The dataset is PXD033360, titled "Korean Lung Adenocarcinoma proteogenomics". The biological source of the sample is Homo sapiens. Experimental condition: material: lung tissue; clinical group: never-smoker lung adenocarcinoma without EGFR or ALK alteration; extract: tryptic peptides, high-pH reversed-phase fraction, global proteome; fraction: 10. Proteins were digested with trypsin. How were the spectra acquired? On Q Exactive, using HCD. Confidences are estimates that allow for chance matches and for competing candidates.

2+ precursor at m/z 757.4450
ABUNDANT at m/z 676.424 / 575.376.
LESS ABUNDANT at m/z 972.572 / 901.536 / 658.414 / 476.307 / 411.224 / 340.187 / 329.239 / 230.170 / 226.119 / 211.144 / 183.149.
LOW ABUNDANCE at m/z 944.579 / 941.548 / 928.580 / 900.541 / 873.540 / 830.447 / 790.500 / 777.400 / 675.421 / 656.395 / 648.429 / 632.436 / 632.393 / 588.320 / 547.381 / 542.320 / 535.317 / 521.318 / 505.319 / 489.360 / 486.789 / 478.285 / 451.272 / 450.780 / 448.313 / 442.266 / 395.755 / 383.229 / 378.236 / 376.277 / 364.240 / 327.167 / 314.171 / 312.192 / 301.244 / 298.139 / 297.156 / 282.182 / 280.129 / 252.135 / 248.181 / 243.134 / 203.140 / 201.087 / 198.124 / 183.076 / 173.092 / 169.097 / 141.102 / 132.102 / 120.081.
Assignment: [TMT6plex]-VFVTPQAPLEAI, firm, 99%
Chemical formula: C69[13C]4H117N14[15N]O19; Precursor error: -0.0 ppm; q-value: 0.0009; Observed mass: 1512.875 Da; Cleavage: one end was not made by the enzyme; Order taken from the database: P5-Q6, P8-E10
Fragment ions: 132.102 y1 +I | 203.140 y2 +A | 542.320 y5 +PLE | 329.239 b1 +[TMT6plex]-V | 476.307 b2 +F | 575.376 b3 +V | 676.424 b4 +T | 901.536 b6 +PQ | 972.572 b7 +A | 314.171 y3-H2O | 658.414 b4-H2O | 301.244 a1 | 448.313 a2 | 547.381 a3 | 648.429 a4 | 873.540 a6 | 944.579 a7 | 141.102 internal AP-CO | 169.097 internal AP | 173.092 internal EA-CO | 183.076 internal EA-H2O | 183.149 internal PL-CO | 198.124 internal PQ-CO | 201.087 internal EA | 211.144 internal PL | 226.119 internal PQ | 243.134 internal LE | 282.182 internal APL | 297.156 internal PQA | 327.167 internal TPQ | 340.187 internal PLE | 411.224 internal APLE | 120.081 immonium F | 230.170 cleaved tag